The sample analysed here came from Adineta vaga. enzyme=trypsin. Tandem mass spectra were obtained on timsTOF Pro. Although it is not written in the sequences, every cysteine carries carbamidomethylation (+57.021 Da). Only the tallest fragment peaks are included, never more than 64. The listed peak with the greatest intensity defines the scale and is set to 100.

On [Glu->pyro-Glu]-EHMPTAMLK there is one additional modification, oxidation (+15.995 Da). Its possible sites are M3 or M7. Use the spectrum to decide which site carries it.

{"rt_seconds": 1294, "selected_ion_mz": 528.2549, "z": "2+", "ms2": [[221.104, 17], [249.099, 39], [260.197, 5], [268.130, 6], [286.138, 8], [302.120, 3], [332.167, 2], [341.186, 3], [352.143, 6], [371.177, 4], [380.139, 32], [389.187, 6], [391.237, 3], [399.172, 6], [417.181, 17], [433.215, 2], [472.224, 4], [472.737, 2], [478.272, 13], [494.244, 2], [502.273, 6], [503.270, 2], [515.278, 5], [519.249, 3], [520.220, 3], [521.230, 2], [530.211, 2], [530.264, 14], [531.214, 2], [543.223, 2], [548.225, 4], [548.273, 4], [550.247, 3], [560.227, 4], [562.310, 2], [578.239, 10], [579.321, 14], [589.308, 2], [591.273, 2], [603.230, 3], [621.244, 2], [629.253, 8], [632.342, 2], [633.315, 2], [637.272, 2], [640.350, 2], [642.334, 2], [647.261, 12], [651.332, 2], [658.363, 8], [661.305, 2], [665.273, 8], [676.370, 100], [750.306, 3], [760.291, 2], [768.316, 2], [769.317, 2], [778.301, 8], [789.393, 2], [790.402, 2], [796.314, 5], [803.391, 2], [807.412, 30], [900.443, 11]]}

The signal assigned to b3 at 380.139, y5 at 579.321 and y6 at 676.370 is compatible with M7 and not with M3. Site: M7. Peptide: [Glu->pyro-Glu]-EHMPTAM[Oxidation]LK.

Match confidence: 0.85
Runners-up: [Glu->pyro-Glu]-EHMP[Oxidation]TAMLK (prob. 0.05)
Peak annotations, assuming the first: {"221.104": "a2", "249.099": "b2", "260.197": "y2", "332.167": "int(AM[Oxidation]L)", "352.143": "a3", "380.139": "b3", "417.181": "int(PTAM[Oxidation])", "433.215": "int(TAM[Oxidation]L)", "472.737": "y8++", "478.272": "y4", "519.249": "prec-H2O++", "530.264": "int(PTAM[Oxidation]L)", "550.247": "a5", "560.227": "b5-H2O", "578.239": "b5", "579.321": "y5", "658.363": "y6-H2O", "676.370": "y6", "768.316": "a7", "778.301": "b7-H2O", "796.314": "b7", "807.412": "y7"}